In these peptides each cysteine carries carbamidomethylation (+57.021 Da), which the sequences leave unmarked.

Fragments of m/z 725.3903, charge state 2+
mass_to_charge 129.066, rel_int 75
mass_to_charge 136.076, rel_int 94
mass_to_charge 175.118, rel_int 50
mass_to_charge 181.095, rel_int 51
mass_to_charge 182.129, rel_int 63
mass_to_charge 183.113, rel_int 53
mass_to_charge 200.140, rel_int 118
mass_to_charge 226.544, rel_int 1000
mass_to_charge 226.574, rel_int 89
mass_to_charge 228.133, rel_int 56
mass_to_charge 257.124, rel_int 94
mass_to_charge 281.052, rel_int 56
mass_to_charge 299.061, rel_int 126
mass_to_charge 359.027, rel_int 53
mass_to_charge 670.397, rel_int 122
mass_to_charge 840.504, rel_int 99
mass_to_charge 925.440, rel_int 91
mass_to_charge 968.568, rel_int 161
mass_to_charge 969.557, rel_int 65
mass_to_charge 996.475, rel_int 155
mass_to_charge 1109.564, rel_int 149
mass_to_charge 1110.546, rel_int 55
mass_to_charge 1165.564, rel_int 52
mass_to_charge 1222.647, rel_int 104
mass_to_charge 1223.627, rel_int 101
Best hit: QVIIATQYASEAR
ID confidence: favoured, 75%
Alternatives: QVILATQYASEAR - outside chance, 15%
Measured neutral mass: 1448.766 Da
Marked peaks, taking the likeliest candidate:
175.12 y1
925.44 y8
996.48 y9
1109.56 y10
1222.65 y11
228.13 b2
200.14 a2
136.08 imm. Y

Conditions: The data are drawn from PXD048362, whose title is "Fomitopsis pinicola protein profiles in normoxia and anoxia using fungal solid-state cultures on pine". Organism of origin: Fomitopsis pinicola. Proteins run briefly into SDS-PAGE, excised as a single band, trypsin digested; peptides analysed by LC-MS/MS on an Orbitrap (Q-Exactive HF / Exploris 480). The peptides result from digestion with trypsin. Spectra from Orbitrap Exploris 480.